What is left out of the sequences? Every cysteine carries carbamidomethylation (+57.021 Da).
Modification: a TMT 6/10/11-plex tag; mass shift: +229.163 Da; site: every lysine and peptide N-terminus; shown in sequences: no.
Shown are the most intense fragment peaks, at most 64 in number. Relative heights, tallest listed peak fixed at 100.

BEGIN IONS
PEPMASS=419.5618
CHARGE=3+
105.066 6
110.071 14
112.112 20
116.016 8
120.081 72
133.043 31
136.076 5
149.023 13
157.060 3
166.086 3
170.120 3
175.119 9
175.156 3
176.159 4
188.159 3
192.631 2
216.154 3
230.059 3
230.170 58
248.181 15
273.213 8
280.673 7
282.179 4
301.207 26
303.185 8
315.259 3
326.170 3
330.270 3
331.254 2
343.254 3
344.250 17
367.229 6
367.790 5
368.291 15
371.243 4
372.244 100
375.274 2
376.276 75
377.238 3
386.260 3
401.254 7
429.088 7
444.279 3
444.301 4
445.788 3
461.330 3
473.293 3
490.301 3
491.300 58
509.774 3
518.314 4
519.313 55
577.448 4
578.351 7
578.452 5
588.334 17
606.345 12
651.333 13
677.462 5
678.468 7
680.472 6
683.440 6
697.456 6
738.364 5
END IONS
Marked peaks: 120.081: imm F, 133.043: imm C(cam), 230.170: intact tag, 273.213: a1, 301.207: b1, 326.170: y3++, 344.250: a2, 372.244: b2, 376.276: y1, 473.293: y2-H2O, 491.300: y2, 519.313: b3, 578.351: a4, 588.334: b4-H2O, 606.345: b4, 651.333: y3, 738.364: y4
Suggested sequence: AAFSCDK 99%
Modifications: only the fixed ones
Chemical formula: C49[13C]8H91N11[15N]2O16S
Mass error: -0.1 ppm
Cleavages seen: 6 of 6
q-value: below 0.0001
Order not fixed by the main ion series: none

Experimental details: In terms of species, the sample is from Rattus norvegicus. The protein sample was treated with trypsin for digestion. The spectra were recorded on LTQ Orbitrap Elite.